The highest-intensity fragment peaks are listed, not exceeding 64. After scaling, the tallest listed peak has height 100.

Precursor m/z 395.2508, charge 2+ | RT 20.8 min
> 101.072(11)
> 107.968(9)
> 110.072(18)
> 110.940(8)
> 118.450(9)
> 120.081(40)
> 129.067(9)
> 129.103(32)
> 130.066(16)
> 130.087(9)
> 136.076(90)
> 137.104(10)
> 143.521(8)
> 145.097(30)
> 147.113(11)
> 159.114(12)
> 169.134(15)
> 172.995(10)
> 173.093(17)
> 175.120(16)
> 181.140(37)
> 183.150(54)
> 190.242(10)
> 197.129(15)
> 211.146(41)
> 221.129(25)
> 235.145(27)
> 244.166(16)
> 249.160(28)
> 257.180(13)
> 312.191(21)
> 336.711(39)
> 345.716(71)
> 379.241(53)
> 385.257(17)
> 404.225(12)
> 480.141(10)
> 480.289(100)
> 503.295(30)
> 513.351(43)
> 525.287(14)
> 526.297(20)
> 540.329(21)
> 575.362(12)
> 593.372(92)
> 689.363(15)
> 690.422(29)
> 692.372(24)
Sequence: VPLTPTR[Label:13C(6)] - 99%
Elemental formula: C29[13C]6H62N10O10 | Precursor error: +2.4 ppm | Explained intensity: 38% | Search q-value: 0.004 | Source protein: Tensin-3 (TNS3, Q68CZ2) | Species: Homo sapiens | Neutral mass: 788.487 Da | Stretches of unproven order: P5-T6
Assignments:
- y1, 181.14
- y3, 379.24
- y4, 480.29
- y5, 593.37
- y6, 690.42
- y6^2, 345.72
- b2, 197.13
- y5-H2O, 575.36
- y6-H2O^2, 336.71
- a2, 169.13
- int. PLT, 312.19

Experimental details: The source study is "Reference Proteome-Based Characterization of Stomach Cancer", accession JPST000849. Sample: Homo sapiens. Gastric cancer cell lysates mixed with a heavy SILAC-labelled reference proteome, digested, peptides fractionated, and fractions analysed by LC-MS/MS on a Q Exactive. Sample conditions: strain: MKN-74; material: cells; health: stomach cancer; fraction: fraction 7. The protein sample was treated with trypsin for digestion. Data were collected with HCD fragmentation on Q Exactive.